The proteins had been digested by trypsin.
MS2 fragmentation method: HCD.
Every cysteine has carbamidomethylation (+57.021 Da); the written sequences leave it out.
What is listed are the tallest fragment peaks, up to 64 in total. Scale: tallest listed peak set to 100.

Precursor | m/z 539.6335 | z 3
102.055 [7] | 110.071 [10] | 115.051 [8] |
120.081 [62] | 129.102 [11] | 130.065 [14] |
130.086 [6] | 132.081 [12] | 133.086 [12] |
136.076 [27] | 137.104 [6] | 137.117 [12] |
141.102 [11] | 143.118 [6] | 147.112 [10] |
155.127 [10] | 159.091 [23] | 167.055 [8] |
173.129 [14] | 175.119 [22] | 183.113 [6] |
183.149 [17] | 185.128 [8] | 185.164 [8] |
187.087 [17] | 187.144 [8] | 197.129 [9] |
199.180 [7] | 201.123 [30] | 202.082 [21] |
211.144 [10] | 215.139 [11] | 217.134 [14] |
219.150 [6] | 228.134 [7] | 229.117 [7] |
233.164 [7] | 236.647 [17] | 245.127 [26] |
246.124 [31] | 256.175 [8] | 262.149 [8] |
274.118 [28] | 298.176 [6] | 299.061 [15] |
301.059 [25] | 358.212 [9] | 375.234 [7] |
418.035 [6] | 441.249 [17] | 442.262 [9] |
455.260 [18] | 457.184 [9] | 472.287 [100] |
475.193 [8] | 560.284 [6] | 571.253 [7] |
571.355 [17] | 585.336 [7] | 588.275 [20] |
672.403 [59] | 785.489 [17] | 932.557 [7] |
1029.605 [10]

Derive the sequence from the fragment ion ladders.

The precursor ion (m/z 539.6335, charge 3+) has a neutral mass of 1615.879 Da.

From the C-terminus, the y series, with water plus one proton (19.018) as its origin:
y1 175.119: +156.101 = R
y2 262.149: +87.030 = S
y3 375.234: +113.085 = L/I
y4 472.287: +97.053 = P
y5 571.355: +99.068 = V
y6 672.403: +101.048 = T
y7 785.489: +113.086 = L/I
y8 932.557: +147.068 = F
y9 1029.605: +97.048 = P
Spacing between the final y ion and MH+: 587.28 = a gap, left open

b series, read from the N-terminus, beginning at a proton (1.007):
b2 274.118: +273.111 = possibly C(+57.02) + L/I, or S + W
b4 475.193: +201.075 = possibly N + S
b5 588.275: +113.082 = L/I

Partial sequence: [273.111 Da][201.075 Da]LPFLTVPLSR. Each L may be isoleucine.

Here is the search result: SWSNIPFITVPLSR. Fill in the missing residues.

273.111: SW, 273.111 by calculation
201.075: SN, 201.075 by calculation
The whole peptide comes to 1615.872 Da, against 1615.879 measured.

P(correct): 0.99
What each peak is:
m/z 120.081: immonium F
m/z 159.091: immonium W
m/z 173.129: int TV-CO
m/z 175.119: y1
m/z 183.113: int TV-H2O
m/z 183.149: int IP-CO
m/z 187.144: int IT-CO
m/z 197.129: int VP
m/z 201.123: int TV
m/z 202.082: int SN
m/z 211.144: int IP
m/z 215.139: int IT
m/z 228.134: y4-NH3^2
m/z 236.647: y4^2
m/z 245.127: y2-NH3
m/z 246.124: a2
m/z 262.149: y2
m/z 274.118: b2
m/z 298.176: int TVP
m/z 358.212: y3-NH3
m/z 375.234: y3
m/z 455.260: y4-NH3
m/z 457.184: b4-H2O
m/z 472.287: y4
m/z 475.193: b4
m/z 560.284: a5
m/z 571.253: b5-NH3
m/z 571.355: y5
m/z 588.275: b5
m/z 672.403: y6
m/z 785.489: y7
m/z 932.557: y8
m/z 1029.605: y9